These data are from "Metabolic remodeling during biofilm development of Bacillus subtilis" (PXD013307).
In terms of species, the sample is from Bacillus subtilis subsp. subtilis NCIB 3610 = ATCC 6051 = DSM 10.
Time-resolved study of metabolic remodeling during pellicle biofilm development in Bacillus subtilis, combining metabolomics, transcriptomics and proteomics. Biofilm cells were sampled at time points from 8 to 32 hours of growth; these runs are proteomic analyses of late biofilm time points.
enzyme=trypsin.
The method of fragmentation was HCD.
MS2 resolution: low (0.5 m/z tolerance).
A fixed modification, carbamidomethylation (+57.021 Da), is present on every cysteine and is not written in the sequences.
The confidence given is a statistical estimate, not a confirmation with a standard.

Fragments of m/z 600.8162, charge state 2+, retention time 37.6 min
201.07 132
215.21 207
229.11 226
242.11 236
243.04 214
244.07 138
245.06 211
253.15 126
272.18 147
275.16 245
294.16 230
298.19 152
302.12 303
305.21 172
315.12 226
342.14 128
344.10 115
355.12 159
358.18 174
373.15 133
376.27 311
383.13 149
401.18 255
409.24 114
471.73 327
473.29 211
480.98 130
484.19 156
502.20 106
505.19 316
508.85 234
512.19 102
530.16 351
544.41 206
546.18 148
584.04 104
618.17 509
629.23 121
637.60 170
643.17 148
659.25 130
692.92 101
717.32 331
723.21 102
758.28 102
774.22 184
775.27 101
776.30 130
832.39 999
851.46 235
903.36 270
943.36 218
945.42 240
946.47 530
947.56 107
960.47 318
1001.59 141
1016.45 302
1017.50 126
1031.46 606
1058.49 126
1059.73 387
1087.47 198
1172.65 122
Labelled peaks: y2 294.16, y4 546.18, y5 659.25, y6 774.22, y7 903.36, y8 1016.45, y8 2+ 508.85, y9 1087.47, y9 2+ 544.41, b3 298.19, y3 or b4-H2O 409.24, y6 13C 775.27, y8 13C 1017.50
Likeliest peptide: IALEDLHDFK
Conf.: 0.90
PTMs: none
Chemical formula: C55H85N13O17
Intensity explained: 17%
Backbone bonds with an ion: 7 of 9
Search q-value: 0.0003
From protein: FMN reductase [NAD(P)H] (nfrA2, P94424)
Protein positions: 88-97
Protein's organism: Bacillus subtilis
Measured neutral mass: 1199.618 Da